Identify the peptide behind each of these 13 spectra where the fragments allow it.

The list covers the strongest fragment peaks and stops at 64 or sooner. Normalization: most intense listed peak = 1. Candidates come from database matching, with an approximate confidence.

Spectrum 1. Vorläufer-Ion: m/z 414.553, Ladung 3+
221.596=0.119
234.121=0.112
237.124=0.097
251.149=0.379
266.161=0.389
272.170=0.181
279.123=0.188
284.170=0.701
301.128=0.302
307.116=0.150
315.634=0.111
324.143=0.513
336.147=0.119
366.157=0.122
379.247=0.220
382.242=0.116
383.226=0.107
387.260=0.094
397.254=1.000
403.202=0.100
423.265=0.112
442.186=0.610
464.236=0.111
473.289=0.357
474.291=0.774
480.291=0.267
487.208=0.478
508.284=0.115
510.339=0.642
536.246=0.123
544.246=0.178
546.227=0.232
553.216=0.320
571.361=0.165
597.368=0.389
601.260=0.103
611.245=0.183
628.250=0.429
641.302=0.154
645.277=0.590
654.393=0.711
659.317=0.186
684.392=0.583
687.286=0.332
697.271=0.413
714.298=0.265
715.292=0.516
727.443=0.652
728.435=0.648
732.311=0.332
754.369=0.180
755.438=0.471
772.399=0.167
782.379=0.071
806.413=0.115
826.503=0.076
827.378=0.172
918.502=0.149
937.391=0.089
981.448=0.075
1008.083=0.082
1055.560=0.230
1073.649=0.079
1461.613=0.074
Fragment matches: 266.161 -> y2-H2O | 284.170 -> y2 | 324.143 -> b2 | 379.247 -> y3-H2O | 397.254 -> y3 | 487.208 -> b3 | 510.339 -> y4 | 597.368 -> y5 | 645.277 -> b5 | 654.393 -> y6 | 714.298 -> b6-H2O | 732.311 -> b6 | 755.438 -> y7 | 827.378 -> b7-H2O | 918.502 -> y8 | 1055.560 -> y9
Candidates:
  WHYTGSLLHK, almost certain, 99%
Modifications: none
Formula: C59H84N16O14
Calculated monoisotopic mass: 1240.6353 Da
Measured neutral mass: 1240.637 Da

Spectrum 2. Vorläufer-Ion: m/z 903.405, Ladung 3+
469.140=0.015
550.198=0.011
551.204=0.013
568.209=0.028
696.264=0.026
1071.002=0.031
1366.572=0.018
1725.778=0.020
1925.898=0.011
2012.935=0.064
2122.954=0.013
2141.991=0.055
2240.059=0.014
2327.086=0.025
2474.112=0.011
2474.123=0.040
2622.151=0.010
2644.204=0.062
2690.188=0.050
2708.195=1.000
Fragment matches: 469.140 -> b4 | 550.198 -> b5-H2O | 568.209 -> b5 | 696.264 -> b6 | 1071.002 -> y18++ | 1366.572 -> b12 | 1725.778 -> y14 | 1925.898 -> y16 | 2012.935 -> y17 | 2122.954 -> y18-H2O | 2240.059 -> y19 | 2327.086 -> y20 | 2708.195 -> p
Candidates:
  SMM(+31.99)SVQSSLVM(+15.99)HPIYTYGSEEQR, less likely, 20%
  SM(+31.99)MSVQSSLVM(+15.99)HPIYTYGSEEQR, less likely, 20%
Measured neutral mass: 2707.193 Da

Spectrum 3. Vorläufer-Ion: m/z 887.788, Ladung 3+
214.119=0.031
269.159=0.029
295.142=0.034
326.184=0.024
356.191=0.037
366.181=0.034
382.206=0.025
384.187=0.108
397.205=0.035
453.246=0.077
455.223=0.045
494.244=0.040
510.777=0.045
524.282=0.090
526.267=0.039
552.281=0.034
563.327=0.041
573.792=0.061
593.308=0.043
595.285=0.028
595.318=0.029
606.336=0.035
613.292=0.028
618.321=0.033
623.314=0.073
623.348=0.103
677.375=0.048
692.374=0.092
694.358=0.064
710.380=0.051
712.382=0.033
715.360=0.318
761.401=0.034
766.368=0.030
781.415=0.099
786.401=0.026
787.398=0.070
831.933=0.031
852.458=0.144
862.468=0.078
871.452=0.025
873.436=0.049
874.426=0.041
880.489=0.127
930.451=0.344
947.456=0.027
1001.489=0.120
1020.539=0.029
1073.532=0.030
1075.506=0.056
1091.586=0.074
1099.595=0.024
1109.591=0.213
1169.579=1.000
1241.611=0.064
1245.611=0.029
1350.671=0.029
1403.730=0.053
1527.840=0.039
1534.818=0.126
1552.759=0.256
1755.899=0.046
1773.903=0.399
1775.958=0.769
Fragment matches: 214.119 -> int(AAA) | 384.187 -> int(PGSAA) | 453.246 -> int(PAGGAV) | 455.223 -> int(PAAGSA) | 593.308 -> b8-H2O | 692.374 -> b9-H2O | 710.380 -> b9 | 715.360 -> y7 | 781.415 -> b10 | 786.401 -> y8 | 862.468 -> b11-H2O | 873.436 -> y9 | 880.489 -> b11 | 930.451 -> y10 | 1001.489 -> y11 | 1020.539 -> b13-H2O | 1091.586 -> b14-H2O | 1109.591 -> b14 | 1169.579 -> y13 | 1403.730 -> b18-H2O | 1552.759 -> y18
Candidates:
  ASVPAGGAVAVSAAPGSAAPAAGSAPAAAEEK, highly likely, 90%
Modifications: none
Formula: C113H185N33O41
Calculated monoisotopic mass: 2660.3406 Da
Measured neutral mass: 2660.342 Da

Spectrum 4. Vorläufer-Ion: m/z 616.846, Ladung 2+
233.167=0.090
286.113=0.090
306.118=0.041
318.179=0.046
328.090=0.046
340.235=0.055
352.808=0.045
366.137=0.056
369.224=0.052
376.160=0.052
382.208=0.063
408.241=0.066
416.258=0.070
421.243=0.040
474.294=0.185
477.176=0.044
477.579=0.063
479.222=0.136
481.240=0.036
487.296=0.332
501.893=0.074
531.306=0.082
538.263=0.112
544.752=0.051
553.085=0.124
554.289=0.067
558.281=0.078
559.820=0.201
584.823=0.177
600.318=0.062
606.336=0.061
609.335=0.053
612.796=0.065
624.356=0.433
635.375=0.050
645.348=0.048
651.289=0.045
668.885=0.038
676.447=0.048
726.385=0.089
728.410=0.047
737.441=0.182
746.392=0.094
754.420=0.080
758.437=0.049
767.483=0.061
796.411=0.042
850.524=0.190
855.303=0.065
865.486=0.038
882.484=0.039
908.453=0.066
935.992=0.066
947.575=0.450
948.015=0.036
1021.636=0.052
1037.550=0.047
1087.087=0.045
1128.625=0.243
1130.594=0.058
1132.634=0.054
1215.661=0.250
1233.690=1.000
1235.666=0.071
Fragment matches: 286.113 -> b3 | 366.137 -> b4-NH3 | 369.224 -> y6++ | 382.208 -> int(GNPL) | 416.258 -> y3 | 474.294 -> y8++ | 479.222 -> b5-NH3 | 487.296 -> y4 | 531.306 -> y9++ | 559.820 -> y10++ | 609.335 -> b6 | 624.356 -> y5 | 737.441 -> y6 | 746.392 -> b7 | 850.524 -> y7 | 947.575 -> y8
Candidates:
  NGNPLLHAQLR, almost certain, 99%
Modifications: none
Formula: C53H89N19O15
Calculated monoisotopic mass: 1231.6786 Da
Measured neutral mass: 1231.677 Da

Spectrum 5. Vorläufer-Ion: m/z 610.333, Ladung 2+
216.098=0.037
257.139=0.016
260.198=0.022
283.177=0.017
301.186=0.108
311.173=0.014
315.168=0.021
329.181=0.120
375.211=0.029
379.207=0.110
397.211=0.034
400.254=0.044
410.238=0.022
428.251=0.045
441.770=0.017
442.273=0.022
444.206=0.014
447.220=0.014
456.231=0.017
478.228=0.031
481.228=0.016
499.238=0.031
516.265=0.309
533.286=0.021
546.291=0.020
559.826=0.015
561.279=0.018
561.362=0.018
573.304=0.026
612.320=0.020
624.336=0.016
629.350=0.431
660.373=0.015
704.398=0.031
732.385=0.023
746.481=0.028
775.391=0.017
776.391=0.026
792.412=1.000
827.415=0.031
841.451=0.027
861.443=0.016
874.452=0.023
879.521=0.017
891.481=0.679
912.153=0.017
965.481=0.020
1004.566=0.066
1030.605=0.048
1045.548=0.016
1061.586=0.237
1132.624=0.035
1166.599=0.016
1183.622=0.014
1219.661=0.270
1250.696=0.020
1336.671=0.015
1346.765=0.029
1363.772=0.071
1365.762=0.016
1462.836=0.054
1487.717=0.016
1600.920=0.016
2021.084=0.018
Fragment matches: 216.098 -> b3 | 301.186 -> a4 | 311.173 -> b4-H2O | 329.181 -> b4 | 379.207 -> y3 | 400.254 -> a5 | 410.238 -> b5-H2O | 428.251 -> b5 | 499.238 -> y4-NH3 | 516.265 -> y4 | 561.279 -> int(YLHF) | 573.304 -> b6-H2O | 612.320 -> y5-NH3 | 629.350 -> y5 | 704.398 -> b7 | 775.391 -> y6-NH3 | 792.412 -> y6 | 841.451 -> b8 | 874.452 -> y7-NH3 | 891.481 -> y7 | 1004.566 -> y8 | 1045.548 -> b10 | 1061.586 -> y9 | 1132.624 -> y10 | 1219.661 -> p
Candidates:
  SAGLVYLHFGR, almost certain, 99%
Modifications: none
Formula: C57H86N16O14
Calculated monoisotopic mass: 1218.6509 Da
Measured neutral mass: 1218.651 Da

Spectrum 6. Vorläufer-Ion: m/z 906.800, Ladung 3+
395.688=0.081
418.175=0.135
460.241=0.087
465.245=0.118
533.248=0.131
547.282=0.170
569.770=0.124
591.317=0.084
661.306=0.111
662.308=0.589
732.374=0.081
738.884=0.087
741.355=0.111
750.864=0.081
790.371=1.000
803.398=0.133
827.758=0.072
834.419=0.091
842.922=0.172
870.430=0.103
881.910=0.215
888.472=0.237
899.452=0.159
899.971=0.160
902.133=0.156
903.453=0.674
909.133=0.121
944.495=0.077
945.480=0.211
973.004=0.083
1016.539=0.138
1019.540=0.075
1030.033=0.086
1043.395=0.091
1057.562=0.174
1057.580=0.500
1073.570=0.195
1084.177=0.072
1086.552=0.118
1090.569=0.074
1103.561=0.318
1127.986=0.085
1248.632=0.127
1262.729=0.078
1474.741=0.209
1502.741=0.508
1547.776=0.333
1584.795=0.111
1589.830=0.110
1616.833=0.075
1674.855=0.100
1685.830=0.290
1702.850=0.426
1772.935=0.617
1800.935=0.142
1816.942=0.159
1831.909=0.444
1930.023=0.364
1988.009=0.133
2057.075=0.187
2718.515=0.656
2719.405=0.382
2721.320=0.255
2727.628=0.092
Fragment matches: 395.688 -> y7++ | 533.248 -> b4 | 547.282 -> y5 | 661.306 -> b5 | 662.308 -> y6 | 790.371 -> y7 | 842.922 -> b15-H2O++ | 903.453 -> y8 | 944.495 -> b8 | 973.004 -> y18++ | 1016.539 -> y9 | 1057.580 -> b9 | 1086.552 -> b19++ | 1103.561 -> y10 | 1474.741 -> a13 | 1502.741 -> b13 | 1674.855 -> a15 | 1685.830 -> b15-NH3 | 1702.850 -> b15 | 1831.909 -> y17 | 2057.075 -> b18
Candidates:
  RNDFQLIGIQD(-18.01)GYLSLLQDSGEVR, highly likely, 85%
Modifications: dehydration on D11
Formula: C119H188N34O39
Calculated monoisotopic mass: 2717.3773 Da
Measured neutral mass: 2717.378 Da

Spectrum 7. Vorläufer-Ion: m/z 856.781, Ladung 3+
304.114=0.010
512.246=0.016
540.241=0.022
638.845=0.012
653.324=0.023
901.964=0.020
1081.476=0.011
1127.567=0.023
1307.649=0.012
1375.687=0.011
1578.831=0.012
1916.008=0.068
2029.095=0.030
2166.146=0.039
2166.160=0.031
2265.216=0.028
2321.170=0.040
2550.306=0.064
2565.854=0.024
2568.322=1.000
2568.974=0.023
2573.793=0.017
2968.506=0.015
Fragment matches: 304.114 -> b3 | 512.246 -> a5 | 540.241 -> b5 | 638.845 -> b12-H2O++ | 653.324 -> b6 | 901.964 -> y16++ | 1127.567 -> y10 | 1375.687 -> y12 | 1578.831 -> b14 | 1916.008 -> y17 | 2029.095 -> y18 | 2166.160 -> y19 | 2265.216 -> y20 | 2321.170 -> b21 | 2568.322 -> p
Candidates:
  STDVHIINLSLTFHGQELLSDTK, highly likely, 90%
Modifications: none
Formula: C113H182N30O38
Calculated monoisotopic mass: 2567.3231 Da
Measured neutral mass: 2567.321 Da

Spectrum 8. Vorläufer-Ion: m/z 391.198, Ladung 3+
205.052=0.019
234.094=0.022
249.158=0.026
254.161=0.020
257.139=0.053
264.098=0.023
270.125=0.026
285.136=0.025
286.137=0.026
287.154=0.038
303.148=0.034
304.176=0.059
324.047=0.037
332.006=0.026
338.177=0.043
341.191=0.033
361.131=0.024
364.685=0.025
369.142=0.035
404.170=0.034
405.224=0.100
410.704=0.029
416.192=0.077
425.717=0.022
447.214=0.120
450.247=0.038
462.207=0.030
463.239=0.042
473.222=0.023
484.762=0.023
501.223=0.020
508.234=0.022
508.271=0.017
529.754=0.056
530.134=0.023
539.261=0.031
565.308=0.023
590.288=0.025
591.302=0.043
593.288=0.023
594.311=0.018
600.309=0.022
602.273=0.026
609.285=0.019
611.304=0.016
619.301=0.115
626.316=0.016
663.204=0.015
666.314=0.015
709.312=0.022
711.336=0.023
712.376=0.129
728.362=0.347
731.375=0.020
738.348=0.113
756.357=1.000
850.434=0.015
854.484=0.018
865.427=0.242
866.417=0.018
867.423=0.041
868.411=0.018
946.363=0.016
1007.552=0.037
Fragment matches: 257.139 -> int(HF-CO) | 285.136 -> int(HF) | 287.154 -> b2-NH3 | 304.176 -> b2 | 405.224 -> a3 | 416.192 -> b3-NH3 | 447.214 -> b6++ | 591.302 -> a4 | 602.273 -> b4-NH3 | 619.301 -> b4 | 728.362 -> a5 | 738.348 -> b5-H2O | 756.357 -> b5 | 868.411 -> y6
Candidates:
  FREWHHFL, highly likely, 95%
Modifications: none
Formula: C58H74N16O11
Calculated monoisotopic mass: 1170.5723 Da
Measured neutral mass: 1170.572 Da

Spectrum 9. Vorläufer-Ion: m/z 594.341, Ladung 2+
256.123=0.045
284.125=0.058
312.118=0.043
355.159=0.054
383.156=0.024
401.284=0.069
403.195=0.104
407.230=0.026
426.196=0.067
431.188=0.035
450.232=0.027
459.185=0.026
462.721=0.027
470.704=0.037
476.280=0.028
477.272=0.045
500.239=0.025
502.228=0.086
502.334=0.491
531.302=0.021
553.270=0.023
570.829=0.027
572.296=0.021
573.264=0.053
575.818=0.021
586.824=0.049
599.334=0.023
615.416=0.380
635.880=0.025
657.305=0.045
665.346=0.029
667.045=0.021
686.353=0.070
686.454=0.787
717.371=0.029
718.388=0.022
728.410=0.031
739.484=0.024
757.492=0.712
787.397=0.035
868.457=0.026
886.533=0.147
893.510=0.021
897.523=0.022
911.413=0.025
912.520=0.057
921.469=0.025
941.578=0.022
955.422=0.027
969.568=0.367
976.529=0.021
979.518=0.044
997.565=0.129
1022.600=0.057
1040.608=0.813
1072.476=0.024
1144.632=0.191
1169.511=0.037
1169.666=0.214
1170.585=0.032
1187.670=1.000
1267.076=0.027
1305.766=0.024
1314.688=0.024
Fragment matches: 284.125 -> int(AT(-18.01)E) | 355.159 -> int(AT(-18.01)EA) | 401.284 -> y3 | 403.195 -> a4 | 431.188 -> b4 | 476.280 -> y9-H2O++ | 502.228 -> b5 | 502.334 -> y4 | 573.264 -> b6 | 615.416 -> y5 | 686.353 -> b7 | 686.454 -> y6 | 739.484 -> y7-H2O | 757.492 -> y7 | 787.397 -> b8 | 886.533 -> y8 | 969.568 -> y9 | 1022.600 -> y10-H2O | 1040.608 -> y10 | 1187.670 -> p
Candidates:
  FAT(-18.01)EAAITILR, highly likely, 90%
Modifications: dehydration on T3
Formula: C55H90N14O15
Calculated monoisotopic mass: 1186.6710 Da
Measured neutral mass: 1186.667 Da

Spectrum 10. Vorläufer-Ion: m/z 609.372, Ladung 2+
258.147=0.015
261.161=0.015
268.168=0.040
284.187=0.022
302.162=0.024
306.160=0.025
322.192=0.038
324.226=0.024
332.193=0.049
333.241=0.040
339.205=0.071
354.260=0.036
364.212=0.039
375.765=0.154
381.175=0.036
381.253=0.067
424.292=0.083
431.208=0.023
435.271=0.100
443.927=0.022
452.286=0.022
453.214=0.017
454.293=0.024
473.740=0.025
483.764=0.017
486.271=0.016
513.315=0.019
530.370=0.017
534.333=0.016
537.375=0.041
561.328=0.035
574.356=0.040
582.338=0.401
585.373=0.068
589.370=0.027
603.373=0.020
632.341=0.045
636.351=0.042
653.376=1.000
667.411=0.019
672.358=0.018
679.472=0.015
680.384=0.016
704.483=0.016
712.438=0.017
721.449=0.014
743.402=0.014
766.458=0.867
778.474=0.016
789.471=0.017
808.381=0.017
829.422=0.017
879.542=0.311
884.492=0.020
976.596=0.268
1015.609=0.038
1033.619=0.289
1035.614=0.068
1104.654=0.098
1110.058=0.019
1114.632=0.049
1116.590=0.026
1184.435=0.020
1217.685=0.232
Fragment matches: 261.161 -> int(FL) | 324.226 -> int(PLL) | 332.193 -> int(LAF) | 339.205 -> b4 | 424.292 -> a5 | 435.271 -> y3 | 452.286 -> b5 | 582.338 -> y4 | 636.351 -> y5-NH3 | 653.376 -> y5 | 766.458 -> y6 | 879.542 -> y7 | 976.596 -> y8 | 1033.619 -> y9 | 1104.654 -> y10
Candidates:
  LAGPLLAFLFR, almost certain, 99%
Modifications: none
Formula: C61H96N14O12
Calculated monoisotopic mass: 1216.7332 Da
Measured neutral mass: 1216.729 Da

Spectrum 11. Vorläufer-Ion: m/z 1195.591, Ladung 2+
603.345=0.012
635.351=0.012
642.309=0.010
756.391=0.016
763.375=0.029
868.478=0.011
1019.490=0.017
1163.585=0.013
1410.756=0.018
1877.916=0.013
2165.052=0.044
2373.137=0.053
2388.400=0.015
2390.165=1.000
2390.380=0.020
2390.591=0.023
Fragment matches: 635.351 -> y5
Candidates:
  ALQEC(+57.02)PNSGILWSEAVFLEAR, about even, 45%
Measured neutral mass: 2389.167 Da

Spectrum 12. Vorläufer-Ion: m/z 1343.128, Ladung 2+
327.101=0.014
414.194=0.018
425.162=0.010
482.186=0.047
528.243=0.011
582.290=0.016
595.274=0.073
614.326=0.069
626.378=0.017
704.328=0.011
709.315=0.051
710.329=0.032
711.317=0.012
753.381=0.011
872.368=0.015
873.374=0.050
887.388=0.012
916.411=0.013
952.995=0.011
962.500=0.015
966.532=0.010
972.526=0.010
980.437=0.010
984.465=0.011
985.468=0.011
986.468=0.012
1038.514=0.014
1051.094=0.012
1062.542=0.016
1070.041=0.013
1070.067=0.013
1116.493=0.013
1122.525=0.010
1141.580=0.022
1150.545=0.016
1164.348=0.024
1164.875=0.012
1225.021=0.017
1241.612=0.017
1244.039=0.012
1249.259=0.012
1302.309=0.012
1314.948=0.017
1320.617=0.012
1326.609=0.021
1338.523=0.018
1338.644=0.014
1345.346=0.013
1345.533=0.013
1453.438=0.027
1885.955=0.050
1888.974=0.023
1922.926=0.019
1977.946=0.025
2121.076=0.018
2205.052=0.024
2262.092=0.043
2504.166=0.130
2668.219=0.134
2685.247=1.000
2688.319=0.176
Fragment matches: 425.162 -> y3 | 482.186 -> y4 | 595.274 -> y5 | 614.326 -> b5 | 709.315 -> y6 | 872.368 -> y7 | 985.468 -> y8 | 986.468 -> y8 isotope | 1122.525 -> b19-NH3++ | 1141.580 -> b10-NH3 | 2504.166 -> b21 | 2685.247 -> p
Candidates:
  THYIVGYNLPSYEYLYNLGDQY, highly likely, 90%
Modifications: none
Formula: C127H173N27O38
Calculated monoisotopic mass: 2684.2435 Da
Measured neutral mass: 2684.241 Da

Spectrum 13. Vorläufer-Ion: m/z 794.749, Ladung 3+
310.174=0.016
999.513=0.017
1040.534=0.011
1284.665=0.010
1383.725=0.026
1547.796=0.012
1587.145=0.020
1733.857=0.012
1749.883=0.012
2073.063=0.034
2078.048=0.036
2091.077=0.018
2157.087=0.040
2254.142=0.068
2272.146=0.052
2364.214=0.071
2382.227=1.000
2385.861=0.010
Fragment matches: -
Candidates: unknown
Measured neutral mass: 2381.225 Da

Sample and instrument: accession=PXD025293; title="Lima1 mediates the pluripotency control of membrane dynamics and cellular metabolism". The sample material stems from Mus musculus. The sample was digested using trypsin. Instrument of acquisition: timsTOF Pro. Processing: isotope clusters collapsed and converted to charge 1; other peaks left as measured.